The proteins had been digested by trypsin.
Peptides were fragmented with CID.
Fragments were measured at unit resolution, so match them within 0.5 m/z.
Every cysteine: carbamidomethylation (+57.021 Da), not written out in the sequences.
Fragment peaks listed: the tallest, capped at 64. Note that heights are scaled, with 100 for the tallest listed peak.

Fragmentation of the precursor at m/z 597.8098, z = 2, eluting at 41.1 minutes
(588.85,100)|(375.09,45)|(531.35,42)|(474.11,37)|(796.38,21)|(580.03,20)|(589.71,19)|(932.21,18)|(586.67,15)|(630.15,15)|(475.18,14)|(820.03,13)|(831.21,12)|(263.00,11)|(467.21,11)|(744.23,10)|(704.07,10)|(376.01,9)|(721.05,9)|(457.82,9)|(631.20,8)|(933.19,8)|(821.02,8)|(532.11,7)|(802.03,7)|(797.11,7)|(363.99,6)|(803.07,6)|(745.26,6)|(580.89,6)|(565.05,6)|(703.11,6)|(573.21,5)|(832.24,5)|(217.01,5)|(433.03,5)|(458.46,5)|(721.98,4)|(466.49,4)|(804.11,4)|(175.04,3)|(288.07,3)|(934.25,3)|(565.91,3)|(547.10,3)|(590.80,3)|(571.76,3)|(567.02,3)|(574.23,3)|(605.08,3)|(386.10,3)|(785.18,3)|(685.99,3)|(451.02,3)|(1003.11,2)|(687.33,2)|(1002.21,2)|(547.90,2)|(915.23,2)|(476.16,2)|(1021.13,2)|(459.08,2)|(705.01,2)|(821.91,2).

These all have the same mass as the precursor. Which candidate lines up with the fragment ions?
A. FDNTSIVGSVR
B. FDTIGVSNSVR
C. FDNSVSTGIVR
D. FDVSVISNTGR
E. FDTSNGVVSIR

E

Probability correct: 99%
Peaks accounted for: 175.04 (y1+), 263.00 (b2+), 288.07 (y2+), 363.99 (b3+), 375.09 (y3+), 376.01 (y3+ isotope), 433.03 (b4-H2O+), 451.02 (b4+), 457.82 (y9-H2O++), 474.11 (y4+), 475.18 (y4+ isotope), 547.10 (b5-H2O+), 565.05 (b5+), 573.21 (y5+), 588.85 (p-H2O++), 605.08 (b6-NH3+), 630.15 (y6+), 703.11 (b7-H2O+), 704.07 (b7-NH3+), 705.01 (b7-NH3+ isotope), 721.05 (b7+), 721.98 (b7+ isotope), 744.23 (y7+), 745.26 (y7+ isotope), 802.03 (b8-H2O+), 820.03 (b8+), 821.02 (b8+ isotope), 831.21 (y8+), 832.24 (y8+ isotope), 915.23 (y9-NH3+), 932.21 (y9+), 933.19 (y9+ isotope), 1002.21 (b10-H2O+)